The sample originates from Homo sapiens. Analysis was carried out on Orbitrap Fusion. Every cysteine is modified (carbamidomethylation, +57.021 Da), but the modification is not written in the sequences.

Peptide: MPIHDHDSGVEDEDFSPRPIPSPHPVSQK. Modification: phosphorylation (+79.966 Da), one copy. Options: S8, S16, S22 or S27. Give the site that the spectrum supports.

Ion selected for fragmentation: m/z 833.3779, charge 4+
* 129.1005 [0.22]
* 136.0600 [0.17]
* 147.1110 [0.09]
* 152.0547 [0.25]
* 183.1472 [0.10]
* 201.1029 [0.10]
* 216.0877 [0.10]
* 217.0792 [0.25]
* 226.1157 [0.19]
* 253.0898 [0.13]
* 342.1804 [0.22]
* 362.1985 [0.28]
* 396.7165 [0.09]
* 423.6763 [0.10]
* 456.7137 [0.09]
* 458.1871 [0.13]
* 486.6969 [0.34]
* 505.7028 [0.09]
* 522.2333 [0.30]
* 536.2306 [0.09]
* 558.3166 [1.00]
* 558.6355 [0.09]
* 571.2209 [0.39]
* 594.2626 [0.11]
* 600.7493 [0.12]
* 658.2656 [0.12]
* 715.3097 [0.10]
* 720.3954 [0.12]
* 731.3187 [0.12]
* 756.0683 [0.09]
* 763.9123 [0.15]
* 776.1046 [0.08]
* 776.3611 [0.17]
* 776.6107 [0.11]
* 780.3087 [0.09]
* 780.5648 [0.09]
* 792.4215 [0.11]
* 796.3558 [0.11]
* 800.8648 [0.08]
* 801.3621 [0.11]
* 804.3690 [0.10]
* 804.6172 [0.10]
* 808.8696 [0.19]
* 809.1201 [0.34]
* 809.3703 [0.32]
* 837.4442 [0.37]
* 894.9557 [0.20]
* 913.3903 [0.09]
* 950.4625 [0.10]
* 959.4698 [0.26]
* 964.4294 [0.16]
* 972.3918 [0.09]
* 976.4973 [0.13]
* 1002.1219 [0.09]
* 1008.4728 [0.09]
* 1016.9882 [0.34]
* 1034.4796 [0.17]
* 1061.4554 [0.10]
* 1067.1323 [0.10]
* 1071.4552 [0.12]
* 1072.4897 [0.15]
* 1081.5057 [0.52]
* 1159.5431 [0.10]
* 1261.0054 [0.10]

For y15++ at 837.4442, y18++ at 1016.9882 and y19++ at 1081.5057, S8 gives a match and placement on S16 gives none. For y15++ at 837.4442, y16++ at 894.9557 and y18++ at 1016.9882, S8 gives a match and placement on S22 gives none. For y5+ at 558.3166, y15++ at 837.4442 and y18++ at 1016.9882, S8 gives a match and placement on S27 gives none. The site of modification is S8; the peptide is MPIHDHDS[+79.9663]GVEDEDFSPRPIPSPHPVSQK.

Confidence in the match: almost certain
Explained peaks:
y1-H2O+ 129.1005
y1+ 147.1110
a2+ 201.1029
internal HD 253.0898
b3+ 342.1804
y3+ 362.1985
y7++ 396.7165
b7++ 423.6763
b8-H3PO4++ 458.1871
b9-H3PO4++ 486.6969
b10-H3PO4++ 536.2306
y5+ 558.3166
y15+++ 558.6355
b5+ 594.2626
b11-H3PO4++ 600.7493
b12-H3PO4++ 658.2656
internal PIHDHD 715.3097
y13++ 720.3954
b6+ 731.3187
y14++ 763.9123
b14-H3PO4++ 780.3087
y7+ 792.4215
p-H3PO4++++ 808.8696
p-H3PO4++++ isotope 809.1201
p-H3PO4++++ 2nd isotope 809.3703
y15++ 837.4442
y16++ 894.9557
y17-H2O++ 950.4625
y17++ 959.4698
b9-H3PO4+ 972.3918
y9+ 976.4973
y18-NH3++ 1008.4728
y18++ 1016.9882
y28+++ 1067.1323
b10-H3PO4+ 1071.4552
y19-H2O++ 1072.4897
y19++ 1081.5057
y21++ 1159.5431
b22-H2O++ 1261.0054